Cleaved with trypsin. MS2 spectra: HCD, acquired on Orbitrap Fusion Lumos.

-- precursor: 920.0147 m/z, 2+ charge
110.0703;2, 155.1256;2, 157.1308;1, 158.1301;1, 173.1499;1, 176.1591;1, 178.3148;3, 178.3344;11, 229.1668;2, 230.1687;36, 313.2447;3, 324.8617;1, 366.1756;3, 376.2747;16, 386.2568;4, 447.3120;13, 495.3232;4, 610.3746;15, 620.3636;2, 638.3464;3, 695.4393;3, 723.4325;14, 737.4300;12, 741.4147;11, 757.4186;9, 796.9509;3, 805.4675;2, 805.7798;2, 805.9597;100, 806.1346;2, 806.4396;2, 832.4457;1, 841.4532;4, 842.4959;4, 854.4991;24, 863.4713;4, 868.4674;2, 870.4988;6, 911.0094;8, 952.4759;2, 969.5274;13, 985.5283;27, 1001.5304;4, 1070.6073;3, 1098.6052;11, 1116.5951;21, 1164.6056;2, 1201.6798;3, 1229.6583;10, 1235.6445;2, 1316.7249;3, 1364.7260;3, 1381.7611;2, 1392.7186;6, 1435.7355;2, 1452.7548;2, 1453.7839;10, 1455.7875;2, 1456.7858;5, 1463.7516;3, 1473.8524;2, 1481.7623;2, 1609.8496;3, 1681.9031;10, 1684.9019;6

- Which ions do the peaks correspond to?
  [(110.0703, "imm H"), (230.1687, "tag ion"), (366.1756, "b3"), (376.2747, "y1"), (447.3120, "y2"), (495.3232, "HK(tmt) internal"), (610.3746, "y3"), (620.3636, "K(tmt)FD internal"), (695.4393, "a4"), (723.4325, "b4"), (737.4300, "y8^2+"), (741.4147, "y4"), (757.4186, "DHK(tmt)F internal"), (796.9509, "y9-H2O^2+"), (805.9597, "y9^2+"), (854.4991, "y5"), (863.4713, "y10^2+"), (870.4988, "b5"), (911.0094, "prec-H2O^2+"), (969.5274, "y6"), (985.5283, "b6"), (1098.6052, "b7"), (1116.5951, "y7"), (1229.6583, "b8"), (1364.7260, "a9"), (1392.7186, "b9"), (1463.7516, "b10"), (1473.8524, "y8")]

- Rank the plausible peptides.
  LDHK(tmt)FDLMYAK(tmt) [very high]

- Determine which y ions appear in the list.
  y1, y2, y3, y4, y5, y6, y7, y8, y9 and y10.